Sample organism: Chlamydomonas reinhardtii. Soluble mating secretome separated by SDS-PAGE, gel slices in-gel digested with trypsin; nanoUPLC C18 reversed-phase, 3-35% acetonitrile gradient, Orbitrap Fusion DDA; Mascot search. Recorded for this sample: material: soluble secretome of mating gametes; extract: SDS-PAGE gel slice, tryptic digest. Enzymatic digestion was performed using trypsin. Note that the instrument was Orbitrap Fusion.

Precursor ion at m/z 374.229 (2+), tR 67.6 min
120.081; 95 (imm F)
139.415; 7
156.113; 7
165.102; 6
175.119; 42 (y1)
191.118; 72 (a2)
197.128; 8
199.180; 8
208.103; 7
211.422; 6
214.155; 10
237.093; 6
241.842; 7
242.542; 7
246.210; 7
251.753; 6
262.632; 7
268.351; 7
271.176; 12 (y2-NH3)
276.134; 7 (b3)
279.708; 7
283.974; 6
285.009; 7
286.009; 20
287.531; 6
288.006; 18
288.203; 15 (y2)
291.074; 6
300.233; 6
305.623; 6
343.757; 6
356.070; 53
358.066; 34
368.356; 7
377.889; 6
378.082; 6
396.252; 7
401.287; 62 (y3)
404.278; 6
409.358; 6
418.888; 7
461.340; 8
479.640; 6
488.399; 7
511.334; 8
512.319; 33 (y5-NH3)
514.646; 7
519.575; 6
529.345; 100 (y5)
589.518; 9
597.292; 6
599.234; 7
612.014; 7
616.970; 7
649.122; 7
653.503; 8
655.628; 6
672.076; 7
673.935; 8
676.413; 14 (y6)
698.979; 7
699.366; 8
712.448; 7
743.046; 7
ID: AFGALLR [confident, 99%]
PTMs: none
Elemental formula: C35H58N10O8
Share of listed intensity explained: 49%
Neutral mass: 746.443 Da